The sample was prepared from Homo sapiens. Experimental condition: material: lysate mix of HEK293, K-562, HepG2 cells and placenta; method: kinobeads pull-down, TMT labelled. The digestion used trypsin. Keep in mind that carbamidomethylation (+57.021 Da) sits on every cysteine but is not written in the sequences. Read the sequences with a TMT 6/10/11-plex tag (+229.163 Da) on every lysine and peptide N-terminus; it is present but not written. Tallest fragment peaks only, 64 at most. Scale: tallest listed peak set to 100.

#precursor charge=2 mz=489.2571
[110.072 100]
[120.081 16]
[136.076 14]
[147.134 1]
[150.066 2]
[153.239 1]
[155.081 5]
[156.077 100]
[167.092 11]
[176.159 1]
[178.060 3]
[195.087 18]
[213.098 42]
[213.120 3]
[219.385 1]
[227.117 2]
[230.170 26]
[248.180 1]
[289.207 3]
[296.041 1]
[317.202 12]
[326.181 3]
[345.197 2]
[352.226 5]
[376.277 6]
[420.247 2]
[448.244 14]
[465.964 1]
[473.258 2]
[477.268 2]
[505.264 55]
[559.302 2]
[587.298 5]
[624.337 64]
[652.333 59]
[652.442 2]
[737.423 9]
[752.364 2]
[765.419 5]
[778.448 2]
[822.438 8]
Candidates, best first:
1. SMGFIGH: firm
Modified residues: only the fixed ones | Theoretical neutral mass: 976.5003 Da | Precursor mass error: -0.7 ppm | Backbone bonds with an ion: 6 of 6 | From protein: ATP-citrate synthase (ACLY, P53396) | Species: Homo sapiens | Neutral mass: 976.500 Da | Cleavage: one end was not made by the enzyme | Order not fixed by the main ion series: none
Assignments: 110.07 = imm(H) | 120.08 = imm(F) | 156.08 = y(1) | 195.09 = y(2)-H2O | 213.10 = y(2) | 230.17 = cleaved tag | 289.21 = a(1) | 317.20 = b(1) | 326.18 = y(3) | 420.25 = a(2) | 448.24 = b(2) | 477.27 = a(3) | 505.26 = b(3) | 624.34 = a(4) | 652.33 = b(4) | 737.42 = a(5) | 765.42 = b(5) | 822.44 = b(6)